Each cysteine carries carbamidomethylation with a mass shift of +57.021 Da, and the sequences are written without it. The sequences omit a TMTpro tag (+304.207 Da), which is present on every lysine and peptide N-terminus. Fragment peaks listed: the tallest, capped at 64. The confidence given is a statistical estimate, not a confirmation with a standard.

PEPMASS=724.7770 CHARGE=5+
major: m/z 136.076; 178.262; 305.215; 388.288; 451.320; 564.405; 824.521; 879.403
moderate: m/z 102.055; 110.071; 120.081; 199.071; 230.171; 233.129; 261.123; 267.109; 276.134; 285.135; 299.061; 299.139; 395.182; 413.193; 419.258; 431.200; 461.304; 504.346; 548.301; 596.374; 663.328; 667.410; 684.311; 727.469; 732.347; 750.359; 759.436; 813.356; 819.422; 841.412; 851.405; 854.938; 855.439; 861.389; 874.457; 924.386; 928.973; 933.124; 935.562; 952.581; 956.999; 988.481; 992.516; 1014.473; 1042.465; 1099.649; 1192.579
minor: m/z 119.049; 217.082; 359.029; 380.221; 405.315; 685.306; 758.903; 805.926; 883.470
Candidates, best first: {"NEDSEYYKAFQEAAEHFQPYIK": 0.99}
Mods: only the fixed ones
Theoretical neutral mass: 3618.8452 Da
Mass error: +0.9 ppm
Backbone bonds with an ion: 15 of 21
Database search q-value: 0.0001
Organism: Mus musculus
Order not shown by the fragments: Y7-K8, F10-E15
Peak annotations: 136.08 [imm(Y)], 879.40 [b5], 451.32 [y1], 824.52 [y4], 564.41 [y2], 305.22 [cleaved tag], 663.33 [b3], 1042.47 [b6], 819.42 [b8^2+], 120.08 [imm(F)], 855.44 [b9^2+ isotope], 750.36 [b4], 596.37 [int(YK)], 854.94 [b9^2+], 110.07 [imm(H)], 732.35 [b4-18], 419.26 [b1], 548.30 [b2], 233.13 [int(PY-28)], 935.56 [y5-17], 102.06 [imm(E)], 759.44 [int(YYK)], 874.46 [y12-17^2+], 861.39 [b5-18], 504.35 [int(KA)], 285.14 [int(HF)], 851.41 [a5], 667.41 [int(YKA)], 1099.65 [y6], 276.13 [int(FQ)], 727.47 [y3], 1192.58 [b15^2+], 413.19 [int(HFQ)], 952.58 [y5], 1014.47 [a6], 261.12 [int(PY)], 199.07 [int(SE-18)], 267.11 [int(EH)], 217.08 [int(SE)]

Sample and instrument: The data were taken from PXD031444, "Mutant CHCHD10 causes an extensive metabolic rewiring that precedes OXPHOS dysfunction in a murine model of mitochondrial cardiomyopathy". This sample is of Mus musculus origin. Conditions of this sample: material: heart. Digestion was done with trypsin. Mass spectrometer: Orbitrap Fusion Lumos. Fragmentation method: HCD.